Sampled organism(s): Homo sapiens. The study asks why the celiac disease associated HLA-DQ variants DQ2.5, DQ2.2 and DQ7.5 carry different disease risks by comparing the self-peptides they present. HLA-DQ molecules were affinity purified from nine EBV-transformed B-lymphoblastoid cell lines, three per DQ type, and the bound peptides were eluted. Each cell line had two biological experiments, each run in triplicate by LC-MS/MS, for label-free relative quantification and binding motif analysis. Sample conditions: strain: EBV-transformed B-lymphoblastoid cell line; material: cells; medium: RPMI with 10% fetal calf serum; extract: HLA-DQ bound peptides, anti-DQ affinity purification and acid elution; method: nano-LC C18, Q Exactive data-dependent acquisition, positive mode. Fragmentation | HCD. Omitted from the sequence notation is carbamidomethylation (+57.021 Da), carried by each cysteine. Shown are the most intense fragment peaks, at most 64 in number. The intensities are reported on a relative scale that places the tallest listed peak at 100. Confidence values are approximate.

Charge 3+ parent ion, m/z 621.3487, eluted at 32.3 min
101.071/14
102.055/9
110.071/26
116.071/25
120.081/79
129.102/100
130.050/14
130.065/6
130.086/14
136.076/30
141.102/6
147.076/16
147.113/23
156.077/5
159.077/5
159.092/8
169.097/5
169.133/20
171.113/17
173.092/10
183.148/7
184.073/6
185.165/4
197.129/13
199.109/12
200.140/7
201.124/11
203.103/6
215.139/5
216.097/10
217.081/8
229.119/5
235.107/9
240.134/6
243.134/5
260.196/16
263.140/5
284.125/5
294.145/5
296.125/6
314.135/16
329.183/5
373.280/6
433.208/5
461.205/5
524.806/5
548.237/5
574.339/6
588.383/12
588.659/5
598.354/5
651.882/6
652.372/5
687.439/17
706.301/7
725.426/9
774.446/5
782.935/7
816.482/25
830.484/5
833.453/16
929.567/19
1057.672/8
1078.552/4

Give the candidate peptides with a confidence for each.
1) VPTDFSSAKIEVSQLLK (confidence 99%)

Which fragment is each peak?
129.102: y_1-H2O
120.081: immonium F
816.482: y_7
147.113: y_1
169.133: a_2
929.567: y_8
687.439: y_6
833.453: y_15^2+
314.135: int PTD
260.196: y_2
101.071: immonium Q
130.086: y_1-NH3
197.129: b_2
725.426: y_13^2+
102.055: immonium E
782.935: y_14^2+
373.280: y_3
651.882: y_12^2+
296.125: int PTD-H2O
329.183: int SQL
548.237: int PTDFS
461.205: int PTDF

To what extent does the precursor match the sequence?
The deviation from the calculated m/z of 621.3472 is +2.5 ppm.

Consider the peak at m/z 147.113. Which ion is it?
The m/z 147.113 peak is y_1, meaning the last residue (K), charge 1+.

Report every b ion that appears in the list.
b2.